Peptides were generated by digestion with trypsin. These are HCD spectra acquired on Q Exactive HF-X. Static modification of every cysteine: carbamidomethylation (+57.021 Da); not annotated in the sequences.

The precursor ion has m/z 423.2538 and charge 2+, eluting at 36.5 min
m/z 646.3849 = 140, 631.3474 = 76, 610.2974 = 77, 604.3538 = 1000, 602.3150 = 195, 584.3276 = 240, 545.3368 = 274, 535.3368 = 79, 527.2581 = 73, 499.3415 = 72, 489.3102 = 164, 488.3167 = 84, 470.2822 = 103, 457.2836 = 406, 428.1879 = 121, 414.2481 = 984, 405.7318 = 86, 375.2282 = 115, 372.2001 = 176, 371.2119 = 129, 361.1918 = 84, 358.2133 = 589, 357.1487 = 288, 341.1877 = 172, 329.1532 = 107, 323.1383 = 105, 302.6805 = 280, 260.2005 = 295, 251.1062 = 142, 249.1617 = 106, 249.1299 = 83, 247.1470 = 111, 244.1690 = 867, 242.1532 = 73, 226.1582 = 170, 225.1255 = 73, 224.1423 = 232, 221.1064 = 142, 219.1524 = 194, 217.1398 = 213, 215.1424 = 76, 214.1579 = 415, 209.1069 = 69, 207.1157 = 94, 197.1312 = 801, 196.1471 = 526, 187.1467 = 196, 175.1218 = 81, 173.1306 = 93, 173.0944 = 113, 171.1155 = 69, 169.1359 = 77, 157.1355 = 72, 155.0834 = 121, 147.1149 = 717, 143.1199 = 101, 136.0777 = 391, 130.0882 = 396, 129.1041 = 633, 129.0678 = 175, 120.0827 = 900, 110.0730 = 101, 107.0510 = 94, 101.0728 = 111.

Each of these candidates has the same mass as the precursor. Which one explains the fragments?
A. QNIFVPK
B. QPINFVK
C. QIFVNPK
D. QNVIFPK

Selected: C, QIFVNPK. Matching the b and y ions to the spectrum gives 2 for A, 1 for B, 7 for C and 2 for D.

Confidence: secure
Assigned peaks: 101.0728 is a1; 120.0827 is F immonium; 129.1041 is y1-H2O; 130.0882 is y1-NH3; 147.1149 is y1; 214.1579 is a2; 219.1524 is internal FV-CO; 224.1423 is b2-H2O; 225.1255 is b2-NH3; 226.1582 is y2-H2O; 242.1532 is b2; 244.1690 is y2; 247.1470 is internal FV; 302.6805 is y5 2+; 341.1877 is y3-NH3; 358.2133 is y3; 361.1918 is internal FVN; 371.2119 is b3-H2O; 372.2001 is b3-NH3; 414.2481 is precursor-H2O 2+; 457.2836 is y4; 470.2822 is b4-H2O; 584.3276 is b5-H2O; 604.3538 is y5